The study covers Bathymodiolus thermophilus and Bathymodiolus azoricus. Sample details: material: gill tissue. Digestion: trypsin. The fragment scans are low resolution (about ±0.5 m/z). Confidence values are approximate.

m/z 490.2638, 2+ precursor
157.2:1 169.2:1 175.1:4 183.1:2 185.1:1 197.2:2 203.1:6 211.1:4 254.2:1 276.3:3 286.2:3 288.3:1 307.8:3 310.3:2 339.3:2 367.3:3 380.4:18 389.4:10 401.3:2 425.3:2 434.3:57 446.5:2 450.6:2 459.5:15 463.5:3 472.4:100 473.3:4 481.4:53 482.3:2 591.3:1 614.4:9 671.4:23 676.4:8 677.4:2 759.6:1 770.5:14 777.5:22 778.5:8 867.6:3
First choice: TTTWTLTR
ID confidence: 99%
Mods: none
Precursor neutral mass: 978.513 Da
Residues whose order the peaks leave open: T3-T5, L6-R8
Fragment matches: 777.5: y(6) | 203.1: b(2) | 591.3: b(5) | 157.2: y(1)-18 | 380.4: y(6)-18^2 | 185.1: b(2)-18 | 286.2: b(3)-18 | 389.4: y(6)^2 or y(3) | 481.4: parent-18^2 | 778.5: y(6) M+1